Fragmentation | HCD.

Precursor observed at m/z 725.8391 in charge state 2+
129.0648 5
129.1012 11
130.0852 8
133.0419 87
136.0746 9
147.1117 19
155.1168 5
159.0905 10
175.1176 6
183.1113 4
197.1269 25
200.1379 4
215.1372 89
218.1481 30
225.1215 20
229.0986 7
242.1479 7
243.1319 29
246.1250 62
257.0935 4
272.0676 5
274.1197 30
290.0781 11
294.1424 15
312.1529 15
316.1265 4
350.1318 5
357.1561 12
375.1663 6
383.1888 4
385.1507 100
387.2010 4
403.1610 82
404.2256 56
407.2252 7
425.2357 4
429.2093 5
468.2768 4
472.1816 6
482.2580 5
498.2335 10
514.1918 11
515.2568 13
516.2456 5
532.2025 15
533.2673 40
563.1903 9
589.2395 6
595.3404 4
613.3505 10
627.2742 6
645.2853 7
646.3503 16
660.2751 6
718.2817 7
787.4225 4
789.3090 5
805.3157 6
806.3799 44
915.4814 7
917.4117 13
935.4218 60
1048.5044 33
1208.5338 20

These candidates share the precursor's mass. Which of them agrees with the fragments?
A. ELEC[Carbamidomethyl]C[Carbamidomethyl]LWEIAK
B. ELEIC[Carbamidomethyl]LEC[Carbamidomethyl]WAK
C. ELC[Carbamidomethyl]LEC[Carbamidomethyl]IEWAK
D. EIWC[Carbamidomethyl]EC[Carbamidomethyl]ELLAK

Choice C, ELC[Carbamidomethyl]LEC[Carbamidomethyl]IEWAK.

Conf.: 0.99
Peak annotations:
147.1117 → y1 +K
218.1481 → y2 +A
404.2256 → y3 +W
533.2673 → y4 +E
646.3503 → y5 +I
806.3799 → y6 +C[Carbamidomethyl]
935.4218 → y7 +E
1048.5044 → y8 +L
1208.5338 → y9 +C[Carbamidomethyl]
243.1319 → b2 +EL
403.1610 → b3 +C[Carbamidomethyl]
516.2456 → b4 +L
645.2853 → b5 +E
805.3157 → b6 +C[Carbamidomethyl]
129.1012 → y1-H2O
130.0852 → y1-NH3
200.1379 → y2-H2O
387.2010 → y3-NH3
515.2568 → y4-H2O
917.4117 → y7-H2O
225.1215 → b2-H2O
385.1507 → b3-H2O
498.2335 → b4-H2O
627.2742 → b5-H2O
215.1372 → a2
375.1663 → a3
246.1250 → LC[Carbamidomethyl]-CO internal
272.0676 → EC[Carbamidomethyl]-H2O internal
274.1197 → LC[Carbamidomethyl] internal
290.0781 → EC[Carbamidomethyl] internal
316.1265 → EW internal
429.2093 → IEW internal
532.2025 → EC[Carbamidomethyl]IE internal
563.1903 → C[Carbamidomethyl]LEC[Carbamidomethyl] internal
589.2395 → C[Carbamidomethyl]IEW internal
133.0419 → imm C(cam)
159.0905 → imm W